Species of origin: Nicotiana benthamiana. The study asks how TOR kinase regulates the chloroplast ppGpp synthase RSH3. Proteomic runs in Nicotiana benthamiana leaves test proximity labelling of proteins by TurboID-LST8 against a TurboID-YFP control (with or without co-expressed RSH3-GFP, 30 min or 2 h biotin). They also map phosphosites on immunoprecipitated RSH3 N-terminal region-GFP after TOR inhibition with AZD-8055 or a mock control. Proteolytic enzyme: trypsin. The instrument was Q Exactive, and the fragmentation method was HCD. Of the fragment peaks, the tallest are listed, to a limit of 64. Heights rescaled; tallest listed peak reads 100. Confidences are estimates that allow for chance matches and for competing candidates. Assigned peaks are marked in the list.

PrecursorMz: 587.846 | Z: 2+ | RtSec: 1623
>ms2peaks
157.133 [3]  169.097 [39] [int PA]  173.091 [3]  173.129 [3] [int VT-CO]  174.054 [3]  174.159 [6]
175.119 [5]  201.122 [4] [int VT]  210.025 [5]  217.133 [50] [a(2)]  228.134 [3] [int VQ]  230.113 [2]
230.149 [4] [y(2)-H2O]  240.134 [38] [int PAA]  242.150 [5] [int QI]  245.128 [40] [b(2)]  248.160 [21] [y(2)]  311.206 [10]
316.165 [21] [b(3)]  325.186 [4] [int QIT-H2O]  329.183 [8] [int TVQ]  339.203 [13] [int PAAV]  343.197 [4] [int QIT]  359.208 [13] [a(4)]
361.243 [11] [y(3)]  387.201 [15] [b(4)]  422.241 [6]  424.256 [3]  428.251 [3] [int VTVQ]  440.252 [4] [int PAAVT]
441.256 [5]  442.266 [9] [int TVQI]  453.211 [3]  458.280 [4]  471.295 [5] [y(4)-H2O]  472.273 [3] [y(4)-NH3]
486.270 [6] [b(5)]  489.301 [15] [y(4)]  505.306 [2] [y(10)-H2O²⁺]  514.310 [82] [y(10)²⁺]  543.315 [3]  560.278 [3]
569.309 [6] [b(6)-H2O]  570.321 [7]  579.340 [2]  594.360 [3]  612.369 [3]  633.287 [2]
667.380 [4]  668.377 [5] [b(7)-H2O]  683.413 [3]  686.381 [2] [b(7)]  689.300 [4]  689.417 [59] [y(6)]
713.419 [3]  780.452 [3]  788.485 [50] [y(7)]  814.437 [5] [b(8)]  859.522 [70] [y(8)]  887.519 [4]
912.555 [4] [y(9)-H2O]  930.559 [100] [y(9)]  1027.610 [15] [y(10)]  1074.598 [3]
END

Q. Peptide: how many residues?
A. Peptide length = 11 residues.

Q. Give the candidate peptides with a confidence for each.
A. FPAAVTVQITK
ID confidence: 99%

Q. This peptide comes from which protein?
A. Translocase of chloroplast 159, chloroplastic isoform X1 (LOC104230719, A0A1U7WTH0, Nicotiana sylvestris), residues 1266 to 1276; the same sequence is also encoded elsewhere (other genes: 3).

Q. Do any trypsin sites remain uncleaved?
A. There are none.